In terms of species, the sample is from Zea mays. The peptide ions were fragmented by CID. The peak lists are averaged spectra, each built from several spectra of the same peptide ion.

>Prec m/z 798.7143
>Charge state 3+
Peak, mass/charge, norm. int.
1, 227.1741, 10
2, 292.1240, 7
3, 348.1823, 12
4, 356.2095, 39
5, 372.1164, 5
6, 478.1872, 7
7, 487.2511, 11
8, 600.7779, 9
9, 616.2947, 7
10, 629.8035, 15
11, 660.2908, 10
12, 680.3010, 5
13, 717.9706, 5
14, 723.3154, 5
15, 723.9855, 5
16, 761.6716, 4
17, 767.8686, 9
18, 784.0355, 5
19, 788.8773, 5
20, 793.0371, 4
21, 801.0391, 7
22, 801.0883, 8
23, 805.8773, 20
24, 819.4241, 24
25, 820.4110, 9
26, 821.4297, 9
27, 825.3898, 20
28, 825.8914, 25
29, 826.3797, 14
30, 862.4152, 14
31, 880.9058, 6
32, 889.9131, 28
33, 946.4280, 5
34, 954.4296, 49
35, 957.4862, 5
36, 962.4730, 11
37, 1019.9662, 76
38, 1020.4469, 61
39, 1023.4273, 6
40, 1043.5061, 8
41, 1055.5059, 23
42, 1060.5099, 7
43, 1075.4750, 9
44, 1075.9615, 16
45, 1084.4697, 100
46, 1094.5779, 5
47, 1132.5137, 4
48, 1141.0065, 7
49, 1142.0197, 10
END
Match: IIEMEEDYINTSHPNFIGGSK
How sure: almost certain
PTMs: none | Chemical formula: C105H160N26O36S | Calculated mass: 2393.1209 Da | Share of listed intensity explained: 67%
Interpreted peaks:
227.1741: b2+
348.1823: y4+
356.2095: b3+
487.2511: b4+
616.2947: b5+
629.8035: y12++
680.3010: y18+++
723.3154: y19+++
767.8686: y14++
793.0371: parent-NH3+++
819.4241: y8+
825.3898: y15++
825.8914: y15++ isotope
826.3797: y15++ 2nd isotope
880.9058: y16-H2O++
889.9131: y16++
954.4296: y17++
1019.9662: y18++
1023.4273: b8+
1043.5061: y10+
1075.4750: y19-H2O++
1075.9615: y19-NH3++
1084.4697: y19++
1132.5137: y20-NH3++
1141.0065: y20++